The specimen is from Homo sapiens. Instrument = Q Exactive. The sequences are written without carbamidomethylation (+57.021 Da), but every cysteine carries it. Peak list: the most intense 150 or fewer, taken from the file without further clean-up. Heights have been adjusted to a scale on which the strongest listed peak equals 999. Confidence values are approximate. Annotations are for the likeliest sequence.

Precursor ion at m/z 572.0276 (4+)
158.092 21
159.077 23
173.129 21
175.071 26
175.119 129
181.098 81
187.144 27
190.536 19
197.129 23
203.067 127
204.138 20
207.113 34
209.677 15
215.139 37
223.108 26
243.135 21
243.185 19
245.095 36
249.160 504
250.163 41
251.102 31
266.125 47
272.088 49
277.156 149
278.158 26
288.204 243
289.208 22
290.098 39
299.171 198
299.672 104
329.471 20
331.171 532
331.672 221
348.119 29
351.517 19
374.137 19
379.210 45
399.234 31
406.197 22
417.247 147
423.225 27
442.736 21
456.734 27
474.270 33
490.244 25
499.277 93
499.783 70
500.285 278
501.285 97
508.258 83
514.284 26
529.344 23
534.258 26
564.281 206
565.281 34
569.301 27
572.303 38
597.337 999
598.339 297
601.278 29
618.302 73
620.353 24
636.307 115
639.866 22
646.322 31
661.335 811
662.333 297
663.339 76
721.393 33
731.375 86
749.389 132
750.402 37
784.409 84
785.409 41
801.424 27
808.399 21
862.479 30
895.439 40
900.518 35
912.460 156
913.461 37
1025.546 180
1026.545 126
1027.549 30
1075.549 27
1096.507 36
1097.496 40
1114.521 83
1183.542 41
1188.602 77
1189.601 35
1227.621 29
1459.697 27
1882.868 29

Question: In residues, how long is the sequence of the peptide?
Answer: 18 residues in total.

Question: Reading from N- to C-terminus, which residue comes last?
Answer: Arginine [R].

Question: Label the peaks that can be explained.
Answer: 597.34 y5-CH4SO; 661.34 y5; 331.17 y5++; 249.16 a2; 598.34 y5-CH4SO iso1; 662.33 y5 iso1; 500.29 y4-CH4SO; 288.20 y2; 331.67 y5++ iso1; 564.28 y4; 299.17 y5-CH4SO++; 1025.55 b8; 912.46 b7; 277.16 b2; 417.25 y3; 175.12 y1; 203.07 int. SD; 1026.55 b8 iso1; 299.67 y5-CH4SO++ iso1; 501.29 y4-CH4SO iso1; 784.41 b6; 508.26 int. EQLH; 1188.60 b9; 663.34 y5 iso2; 272.09 int. SDS-H2O; 266.13 int. HQ; 379.21 int. QLH; 785.41 b6 iso1; 250.16 a2 iso1; 1097.50 y9; 895.44 y7; 290.10 int. SDS; 913.46 b7 iso1; 215.14 int. LE-CO; 245.10 int. PM[Oxidation]; 1189.60 b9 iso1; 565.28 y4 iso1; 399.23 y3-H2O; 251.10 int. YS; 1027.55 b8 iso2; 456.73 b7++; 1459.70 b12-H2O; 278.16 b2 iso1; 534.26 b4; 223.11 int. YS-CO; 175.07 int. SD-CO; 289.21 y2 iso1; 406.20 b3; 808.40 y6; 243.14 int. LE; 158.09 y1-NH3; 374.14 int. PM[Oxidation]E

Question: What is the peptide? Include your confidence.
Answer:
1) YLEQLHQLYSDSFPM[Oxidation]ELR | 99%

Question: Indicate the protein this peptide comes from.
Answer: Signal transducer and activator of transcription 3 (STAT3, P40763), residues 14 to 31.

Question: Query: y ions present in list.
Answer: y1, y2, y3, y4, y5, y6, y7 and y9.

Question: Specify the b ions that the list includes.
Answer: b2, b3, b4, b6, b7, b8 and b9.